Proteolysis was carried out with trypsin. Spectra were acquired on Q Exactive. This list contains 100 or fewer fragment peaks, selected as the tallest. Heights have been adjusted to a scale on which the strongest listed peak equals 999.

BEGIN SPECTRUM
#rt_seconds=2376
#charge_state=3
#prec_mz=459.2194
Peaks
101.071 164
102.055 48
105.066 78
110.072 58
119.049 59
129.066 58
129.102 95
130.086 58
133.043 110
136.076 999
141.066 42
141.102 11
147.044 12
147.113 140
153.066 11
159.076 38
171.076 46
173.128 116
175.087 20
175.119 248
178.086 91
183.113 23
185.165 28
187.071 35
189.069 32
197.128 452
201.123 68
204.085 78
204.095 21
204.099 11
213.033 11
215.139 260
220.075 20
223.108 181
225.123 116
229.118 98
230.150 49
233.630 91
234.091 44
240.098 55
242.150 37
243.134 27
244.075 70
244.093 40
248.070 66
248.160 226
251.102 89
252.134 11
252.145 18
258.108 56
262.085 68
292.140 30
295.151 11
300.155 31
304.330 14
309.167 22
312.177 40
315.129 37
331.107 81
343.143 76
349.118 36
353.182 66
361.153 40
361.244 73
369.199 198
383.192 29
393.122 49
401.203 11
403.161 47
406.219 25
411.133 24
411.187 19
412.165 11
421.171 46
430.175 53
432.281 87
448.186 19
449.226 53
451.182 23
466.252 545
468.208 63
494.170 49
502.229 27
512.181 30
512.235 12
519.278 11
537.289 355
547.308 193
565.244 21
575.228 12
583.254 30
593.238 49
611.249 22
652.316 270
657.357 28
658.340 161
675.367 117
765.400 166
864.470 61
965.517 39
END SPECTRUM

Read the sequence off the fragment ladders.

Neutral precursor mass: 1374.636 Da, from m/z 459.2194 at charge 3+.

The y series goes from the C-terminus, and its starting value is water plus a proton (19.018):
y1 175.119: +156.101 = R
y2 312.177: +137.058 = H
y3 369.199: +57.022 = G
y4 466.252: +97.053 = P
y5 537.289: +71.037 = A
y6 652.316: +115.027 = D
y7 765.400: +113.084 = L/I
y8 864.470: +99.070 = V
y9 965.517: +101.047 = T
Remaining mass between the last y ion and MH+: 410.13 = a stretch that the mass alone does not identify

Series: b; read from: N-terminus; start: a proton (1.007):
b2 251.102: +250.095 = tentatively S + Y, order unknown
b3 411.133: +160.031 = C(+57.02)
b4 512.181: +101.048 = T
b5 611.249: +99.068 = V

What the steps support is (250.095 Da)C(+57.02)TVLDAPGHR; they leave the rest open. L = Leu or Ile.

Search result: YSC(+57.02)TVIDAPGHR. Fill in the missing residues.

YS weighs 250.095, for the gap of 250.095.
Peptide mass: 1374.635 Da (calculated).

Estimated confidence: near certain, 99%
Peak labels: 110.072 [imm. H] | 133.043 [imm. C(cam)] | 136.076 [imm. Y] | 159.076 [int(DA-CO)] | 173.128 [int(TV-CO)] | 175.119 [y1] | 183.113 [int(TV-H2O)] | 187.071 [int(DA)] | 201.123 [int(TV)] | 220.075 [int(SC(+57.02)-CO)] | 223.108 [a2] | 229.118 [int(ID)] | 233.630 [y4 2+] | 234.091 [int(C(+57.02)T-CO)] | 244.075 [int(C(+57.02)T-H2O)] | 248.070 [int(SC(+57.02))] | 251.102 [b2] | 262.085 [int(C(+57.02)T)] | 292.140 [int(PGH)] | 295.151 [y2-NH3] | 300.155 [int(IDA)] | 312.177 [y2] | 331.107 [int(SC(+57.02)T-H2O)] | 343.143 [int(C(+57.02)TV-H2O)] | 349.118 [int(SC(+57.02)T)] | 361.153 [int(C(+57.02)TV)] | 369.199 [y3] | 393.122 [b3-H2O] | 411.133 [b3] | 448.186 [int(SC(+57.02)TV)] | 449.226 [y4-NH3] | 466.252 [y4] | 494.170 [b4-H2O] | 512.181 [b4] | 537.289 [y5] | 583.254 [a5] | 593.238 [b5-H2O] | 611.249 [b5] | 652.316 [y6] | 765.400 [y7] | 864.470 [y8] | 965.517 [y9]